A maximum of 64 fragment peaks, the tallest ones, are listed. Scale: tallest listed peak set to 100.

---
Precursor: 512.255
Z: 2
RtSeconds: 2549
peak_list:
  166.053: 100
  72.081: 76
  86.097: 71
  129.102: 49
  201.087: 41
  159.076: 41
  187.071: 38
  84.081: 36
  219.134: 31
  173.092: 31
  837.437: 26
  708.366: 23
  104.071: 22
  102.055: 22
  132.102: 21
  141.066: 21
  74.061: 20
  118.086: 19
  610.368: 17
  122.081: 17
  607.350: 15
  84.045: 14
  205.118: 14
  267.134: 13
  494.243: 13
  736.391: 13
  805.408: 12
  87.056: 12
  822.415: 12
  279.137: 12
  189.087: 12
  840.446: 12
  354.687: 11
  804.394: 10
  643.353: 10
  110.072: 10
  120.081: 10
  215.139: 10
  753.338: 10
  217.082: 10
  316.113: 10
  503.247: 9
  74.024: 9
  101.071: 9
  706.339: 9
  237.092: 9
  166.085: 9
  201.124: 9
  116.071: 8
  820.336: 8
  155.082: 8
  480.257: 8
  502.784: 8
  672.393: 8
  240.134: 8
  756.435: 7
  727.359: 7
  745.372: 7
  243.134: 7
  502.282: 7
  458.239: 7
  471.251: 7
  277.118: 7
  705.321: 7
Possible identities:
* GETEKLSIM[+15.9949] (prob. 0.99)
Theoretical neutral mass: 1022.4954 Da
Intensity explained: 41%
Bond coverage: 5 of 8
Residues the ladder does not order: G1-E2, K5-S7
What each peak is: y1 = 166.053, imm(L/I) = 86.097, a2 = 159.076, b2 = 187.071, imm(K-NH3) = 84.081, y7 = 837.437, imm(E) = 102.055, imm(T) = 74.061, y5 = 607.350, imm(E-H2O) = 84.045, y6 = 736.391, y2 = 279.137, b8-H2O = 840.446, y2-CH4SO = 215.139, parent-H2O++ = 503.247, parent-CH4SO++ = 480.257, y6-CH4SO = 672.393, b7-H2O = 727.359, b7 = 745.372

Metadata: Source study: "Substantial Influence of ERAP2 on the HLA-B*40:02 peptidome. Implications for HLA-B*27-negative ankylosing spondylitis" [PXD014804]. Source species: Homo sapiens. Conditions of this sample: strain: HMy2.C1R transfected with HLA-B*40:02; material: B lymphoblastoid cells; extract: HLA class I-bound peptides (W6/32 immunoaffinity, acid elution). Peptides analyzed as is, no protease digest. Data were collected with HCD fragmentation on Q Exactive.